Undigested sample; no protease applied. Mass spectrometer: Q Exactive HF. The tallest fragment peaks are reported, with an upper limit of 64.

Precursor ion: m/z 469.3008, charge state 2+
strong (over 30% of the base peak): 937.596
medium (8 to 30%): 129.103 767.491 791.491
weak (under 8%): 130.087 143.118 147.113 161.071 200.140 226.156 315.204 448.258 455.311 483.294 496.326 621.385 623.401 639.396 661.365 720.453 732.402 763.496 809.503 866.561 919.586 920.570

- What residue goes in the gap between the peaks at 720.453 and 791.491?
  The interval measures 71.038 and matches alanine (A), residue mass 71.037.

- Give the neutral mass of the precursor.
  Multiplying (m/z − 1.00728) by 2 gives a neutral mass of 936.587 Da.

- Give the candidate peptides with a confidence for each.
  - AVKRPAPAK (prob. 0.99)

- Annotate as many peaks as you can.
  937.596: p, 129.103: y1-H2O, 791.491: b8, 767.491: y7, 763.496: a8, 623.401: b6, 147.113: y1, 143.118: a2, 315.204: y3, 720.453: b7, 866.561: y8, 639.396: y6, 130.087: y1-NH3, 483.294: y5, 200.140: y2-H2O, 455.311: b4

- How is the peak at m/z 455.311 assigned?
  m/z 455.311 is labelled b4, which refers to the first 4 residues (AVKR), charge 1+.

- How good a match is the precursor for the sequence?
  Referenced to the computed m/z of 469.3007, the error is +0.2 ppm.

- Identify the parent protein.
  RNA-binding protein 28 (RBM28, Q9NW13), residues 271 to 279.

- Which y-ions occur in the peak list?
  y1, y3, y5, y6, y7 and y8.